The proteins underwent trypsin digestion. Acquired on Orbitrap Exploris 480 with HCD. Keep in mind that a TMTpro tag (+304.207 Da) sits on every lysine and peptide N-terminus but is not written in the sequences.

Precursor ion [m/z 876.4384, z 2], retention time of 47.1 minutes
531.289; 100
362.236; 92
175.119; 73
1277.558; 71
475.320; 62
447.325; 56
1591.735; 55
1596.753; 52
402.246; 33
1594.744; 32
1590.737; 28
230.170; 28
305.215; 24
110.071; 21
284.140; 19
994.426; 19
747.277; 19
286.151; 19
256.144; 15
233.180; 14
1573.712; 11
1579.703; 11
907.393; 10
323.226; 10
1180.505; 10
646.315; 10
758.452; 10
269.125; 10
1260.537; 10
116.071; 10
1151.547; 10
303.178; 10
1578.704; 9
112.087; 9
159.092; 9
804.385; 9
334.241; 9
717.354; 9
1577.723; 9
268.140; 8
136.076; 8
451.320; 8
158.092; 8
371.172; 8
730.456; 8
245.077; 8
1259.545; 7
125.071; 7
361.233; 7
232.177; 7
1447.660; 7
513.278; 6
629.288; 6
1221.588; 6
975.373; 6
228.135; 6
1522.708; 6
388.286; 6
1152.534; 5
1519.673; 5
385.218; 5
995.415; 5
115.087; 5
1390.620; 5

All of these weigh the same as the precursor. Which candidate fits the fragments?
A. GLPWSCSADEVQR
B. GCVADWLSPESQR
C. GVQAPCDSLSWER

A. The matched b and y ions number 15 for A, 4 for B and 4 for C.

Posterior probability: 99%
Ion assignments: 112.087 -> imm R-NH3; 158.092 -> y1-NH3; 159.092 -> imm W; 175.119 -> y1; 228.135 -> int(VQ); 245.077 -> int(DE); 256.144 -> int(PW-CO); 284.140 -> int(PW); 286.151 -> y2-NH3; 303.178 -> y2; 305.215 -> tag ion; 334.241 -> a1; 362.236 -> b1; 371.172 -> int(PWS); 385.218 -> y3-NH3; 402.246 -> y3; 447.325 -> a2; 475.320 -> b2; 513.278 -> y4-H2O; 531.289 -> y4; 629.288 -> y5-NH3; 646.315 -> y5; 717.354 -> y6; 730.456 -> a4; 758.452 -> b4; 804.385 -> y7; 907.393 -> y8; 994.426 -> y9; 1180.505 -> y10; 1221.588 -> b9; 1259.545 -> y11-H2O; 1260.537 -> y11-NH3; 1277.558 -> y11